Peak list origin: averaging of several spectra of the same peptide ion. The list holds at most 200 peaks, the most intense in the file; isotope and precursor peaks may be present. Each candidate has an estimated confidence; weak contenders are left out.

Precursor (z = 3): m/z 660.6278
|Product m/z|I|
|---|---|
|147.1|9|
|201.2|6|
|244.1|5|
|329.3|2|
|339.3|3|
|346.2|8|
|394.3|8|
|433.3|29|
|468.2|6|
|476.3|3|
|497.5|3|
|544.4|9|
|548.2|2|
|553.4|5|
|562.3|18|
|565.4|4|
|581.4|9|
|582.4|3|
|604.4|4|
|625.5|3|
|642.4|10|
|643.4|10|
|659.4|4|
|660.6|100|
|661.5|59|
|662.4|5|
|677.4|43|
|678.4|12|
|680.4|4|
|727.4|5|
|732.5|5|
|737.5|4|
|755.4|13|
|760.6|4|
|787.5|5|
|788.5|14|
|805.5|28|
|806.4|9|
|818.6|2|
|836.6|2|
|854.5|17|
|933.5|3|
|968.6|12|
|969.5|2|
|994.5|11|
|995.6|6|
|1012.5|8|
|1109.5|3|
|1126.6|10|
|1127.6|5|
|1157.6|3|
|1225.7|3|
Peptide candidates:
* SSSENHLVGTYQDESGNR (99%)
Mods: none
Molecular formula: C79H122N26O34
Monoisotopic mass: 1978.8617 Da
Share of listed intensity explained: 52%
Labelled peaks:
346.2 → y3
433.3 → y4
562.3 → y5
677.4 → y6
339.3 → y6^2
805.5 → y7
968.6 → y8
1126.6 → y10
1225.7 → y11
642.4 → b6
755.4 → b7
854.5 → b8
1012.5 → b10
329.3 → y3-NH3
544.4 → y5-H2O
1109.5 → y10-NH3
604.4 → y11-H2O^2
244.1 → b3-H2O
737.5 → b7-H2O
836.6 → b8-H2O
994.5 → b10-H2O
1157.6 → b11-H2O
147.1 → a2
727.4 → a7
678.4 → y6 13C
806.4 → y7 13C
969.5 → y8 13C
1127.6 → y10 13C

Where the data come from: Species sampled: Zea mays. Fragment ions were generated by HCD. Expect fragment mass errors of up to 0.5 m/z.